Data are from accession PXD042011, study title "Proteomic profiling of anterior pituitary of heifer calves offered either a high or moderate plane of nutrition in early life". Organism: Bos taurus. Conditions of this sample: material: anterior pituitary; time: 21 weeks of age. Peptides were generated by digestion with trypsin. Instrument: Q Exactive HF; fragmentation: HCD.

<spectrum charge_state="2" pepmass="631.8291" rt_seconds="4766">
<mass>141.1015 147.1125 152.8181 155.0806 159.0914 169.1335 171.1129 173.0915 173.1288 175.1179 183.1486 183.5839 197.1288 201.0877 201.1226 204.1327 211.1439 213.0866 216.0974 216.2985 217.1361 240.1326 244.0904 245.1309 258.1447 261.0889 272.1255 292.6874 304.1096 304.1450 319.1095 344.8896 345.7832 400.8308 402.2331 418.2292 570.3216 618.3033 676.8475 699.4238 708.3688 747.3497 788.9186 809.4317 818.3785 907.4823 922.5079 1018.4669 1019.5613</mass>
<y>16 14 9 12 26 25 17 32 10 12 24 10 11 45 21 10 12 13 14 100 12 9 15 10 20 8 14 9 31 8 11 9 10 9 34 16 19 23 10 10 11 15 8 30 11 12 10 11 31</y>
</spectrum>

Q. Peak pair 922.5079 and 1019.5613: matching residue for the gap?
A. Spacing 97.0534 -> proline (P), residue mass 97.0528.

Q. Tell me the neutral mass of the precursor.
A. Take the m/z, subtract 1.00728, multiply what remains by 2, and you get 1261.644 Da.

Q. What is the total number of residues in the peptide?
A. 10 residues in total.

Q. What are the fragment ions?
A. 1019.5613 = y8 | 809.4317 = y6 | 159.0914 = Imm-W | 244.0904 = b2 | 216.0974 = a2 | 175.1179 = y1 | 708.3688 = y5 | 922.5079 = y7

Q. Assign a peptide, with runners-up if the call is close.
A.
- NEPLTFSWLR	0.99
Likely also present: AELEYGLVAEAEAEAAEK [z=3] - 147.1125 = y1 | 201.0877 = b2 | 418.2292 = y4 | 618.3033 = y6 | 747.3497 = y7 | 818.3785 = y8 | 1018.4669 = y10